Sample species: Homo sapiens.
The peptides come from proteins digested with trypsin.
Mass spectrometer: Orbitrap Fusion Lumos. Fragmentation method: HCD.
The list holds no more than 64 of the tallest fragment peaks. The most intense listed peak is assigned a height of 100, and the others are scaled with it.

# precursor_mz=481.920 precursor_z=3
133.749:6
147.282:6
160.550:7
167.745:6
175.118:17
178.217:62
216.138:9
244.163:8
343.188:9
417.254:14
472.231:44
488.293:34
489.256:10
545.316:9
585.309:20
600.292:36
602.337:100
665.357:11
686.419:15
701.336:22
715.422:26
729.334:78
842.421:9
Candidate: RWEQELNAK(gg)R
Match confidence: very strong, 99%
Modified residues: a diglycine remnant of ubiquitin on K9
Explained intensity: 73%
Cleavages seen: 8 of 9
From protein: Histone-lysine N-methyltransferase SUV39H1 (SUV39H1, O43463)
Position in protein: 130-139
Precursor neutral mass: 1442.738 Da
Order not shown by the fragments: R1-W2
Ion assignments: 175.118 is y1 | 343.188 is b2 | 417.254 is y2 | 472.231 is b3 | 488.293 is y3 | 585.309 is y4-NH3 | 600.292 is b4 | 602.337 is y4 | 701.336 is a5 | 715.422 is y5 | 729.334 is b5 | 842.421 is b6